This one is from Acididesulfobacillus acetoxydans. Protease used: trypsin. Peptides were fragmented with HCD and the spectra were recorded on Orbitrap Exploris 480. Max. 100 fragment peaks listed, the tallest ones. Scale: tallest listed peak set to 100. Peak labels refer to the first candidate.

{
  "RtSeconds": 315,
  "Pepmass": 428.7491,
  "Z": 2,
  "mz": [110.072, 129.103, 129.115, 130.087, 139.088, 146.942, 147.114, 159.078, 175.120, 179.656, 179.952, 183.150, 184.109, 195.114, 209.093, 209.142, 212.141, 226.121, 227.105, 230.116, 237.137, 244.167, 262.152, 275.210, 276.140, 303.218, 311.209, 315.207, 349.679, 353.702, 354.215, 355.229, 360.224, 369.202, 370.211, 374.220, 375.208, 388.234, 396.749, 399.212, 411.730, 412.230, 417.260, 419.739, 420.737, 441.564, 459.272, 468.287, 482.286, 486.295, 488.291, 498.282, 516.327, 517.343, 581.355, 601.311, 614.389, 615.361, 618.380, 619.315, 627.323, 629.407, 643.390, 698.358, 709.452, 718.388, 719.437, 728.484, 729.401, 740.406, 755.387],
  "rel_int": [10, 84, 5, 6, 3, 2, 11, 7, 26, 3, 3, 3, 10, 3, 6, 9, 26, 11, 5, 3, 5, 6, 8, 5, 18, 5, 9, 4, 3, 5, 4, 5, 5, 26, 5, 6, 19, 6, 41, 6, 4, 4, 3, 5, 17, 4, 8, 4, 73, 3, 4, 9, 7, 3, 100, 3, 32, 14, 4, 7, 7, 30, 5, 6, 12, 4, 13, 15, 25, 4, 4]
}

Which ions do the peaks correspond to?
175.12 -> y1 +R, 369.20 -> y3 +GH, 482.29 -> y4 +L, 581.36 -> y5 +V, 709.45 -> y6 +K, 355.23 -> y6++, 276.14 -> b2 +M[Oxidation]K, 375.21 -> b3 +V, 488.29 -> b4 +L, 212.14 -> b2-CH4SO, 311.21 -> b3-CH4SO, 618.38 -> b6-CH4SO, 396.75 -> parent-CH4SO++, 419.74 -> parent-H2O++, 110.07 -> immonium H, 129.12 -> immonium R

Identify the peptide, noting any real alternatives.
M[Oxidation]KVLGHR
Assignment confidence: 99%
Other possibilities: none

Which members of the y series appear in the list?
y1, y3, y4, y5 and y6.